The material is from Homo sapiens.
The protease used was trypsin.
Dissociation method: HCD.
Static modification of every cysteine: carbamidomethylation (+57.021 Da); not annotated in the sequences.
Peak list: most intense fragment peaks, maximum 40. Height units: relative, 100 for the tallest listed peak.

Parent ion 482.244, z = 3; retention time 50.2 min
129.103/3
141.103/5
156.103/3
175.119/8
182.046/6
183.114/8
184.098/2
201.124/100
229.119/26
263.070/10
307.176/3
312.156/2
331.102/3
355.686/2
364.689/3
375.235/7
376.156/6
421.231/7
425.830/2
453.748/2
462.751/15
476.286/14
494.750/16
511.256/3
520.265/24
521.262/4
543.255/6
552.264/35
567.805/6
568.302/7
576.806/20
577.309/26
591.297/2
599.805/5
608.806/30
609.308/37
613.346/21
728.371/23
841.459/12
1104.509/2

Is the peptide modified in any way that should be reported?
Yes; oxidation on M5.

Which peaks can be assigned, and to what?
175.119 = y1 +R; 375.235 = y3 +SI; 476.286 = y4 +T; 613.346 = y5 +H; 307.176 = y5++; 728.371 = y6 +D; 364.689 = y6++; 841.459 = y7 +I; 421.231 = y7++; 494.750 = y8++ +M[Oxidation]; 552.264 = y9++ +D; 608.806 = y10++ +L; 229.119 = b2 +DL; 355.686 = y6-H2O++; 462.751 = y8-CH4SO++; 520.265 = y9-CH4SO++; 543.255 = y9-H2O++; 576.806 = y10-CH4SO++; 599.805 = y10-H2O++; 201.124 = a2; 263.070 = DM[Oxidation] internal; 376.156 = LDM[Oxidation] internal; 577.309 = y10-CH4SO++ M+1; 609.308 = y10++ M+1

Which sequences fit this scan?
{"DLLDM[Oxidation]IDHTSIR": 0.99}

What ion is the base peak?
m/z: 201.124 | Ion: a2 | Description: the first 2 residues (DL), charge 1+, minus CO

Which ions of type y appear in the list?
y1, y3, y4, y5, y6, y7, y8, y9 and y10.

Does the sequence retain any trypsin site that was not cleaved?
There are none.

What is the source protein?
Uncharacterized protein C3orf62 (C3orf62, Q6ZUJ4), residues 174 to 185.